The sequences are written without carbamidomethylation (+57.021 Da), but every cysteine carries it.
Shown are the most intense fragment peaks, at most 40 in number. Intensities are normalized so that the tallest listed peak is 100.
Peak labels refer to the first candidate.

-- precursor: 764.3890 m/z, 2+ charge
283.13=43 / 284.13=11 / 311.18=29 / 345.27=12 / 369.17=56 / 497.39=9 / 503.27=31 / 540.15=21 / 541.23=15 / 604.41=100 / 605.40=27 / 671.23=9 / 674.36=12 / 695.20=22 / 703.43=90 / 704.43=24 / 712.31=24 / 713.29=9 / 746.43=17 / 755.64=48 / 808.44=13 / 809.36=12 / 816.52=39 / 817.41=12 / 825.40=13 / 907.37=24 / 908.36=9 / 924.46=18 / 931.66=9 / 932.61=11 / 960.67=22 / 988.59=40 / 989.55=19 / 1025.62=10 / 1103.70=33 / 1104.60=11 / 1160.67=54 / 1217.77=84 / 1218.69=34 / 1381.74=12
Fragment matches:
m/z 345.27: y3 +VVK
m/z 503.27: y5 +GT
m/z 604.41: y6 +T
m/z 703.43: y7 +V
m/z 816.52: y8 +I
m/z 931.66: y9 +D
m/z 988.59: y10 +G
m/z 1103.70: y11 +D
m/z 1217.77: y12 +N
m/z 311.18: b2 +YF
m/z 540.15: b4 +ND
m/z 712.31: b6 +GD
m/z 825.40: b7 +I
m/z 924.46: b8 +V
m/z 1025.62: b9 +T
m/z 1381.74: b13
m/z 695.20: b6-17
m/z 808.44: b7-17
m/z 907.37: b8-17
m/z 283.13: a2
m/z 755.64: precursor-18^2
m/z 605.40: y6 13C
m/z 704.43: y7 13C
m/z 713.29: b6 13C
m/z 817.41: y8 13C
m/z 908.36: b8-17 13C
m/z 989.55: y10 13C
m/z 1104.60: y11 13C
m/z 1218.69: y12 13C
Peptide candidates:
* YFNDGDIVTGTVVK (0.99)
Mods: none | Calculated monoisotopic mass: 1526.7617 Da | Precursor mass error: +1.2 ppm | Intensity explained: 79% | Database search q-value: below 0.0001 | Organism: Cutibacterium granulosum | Neutral mass: 1526.763 Da | Order taken from the database: Y1-F2, G10-T11

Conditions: Organism of origin: Cutibacterium granulosum DSM 20700. Digestion was done with trypsin. Which instrument and fragmentation? Orbitrap Fusion Lumos and CID. Low-resolution MS/MS; allow 0.5 m/z on fragment masses.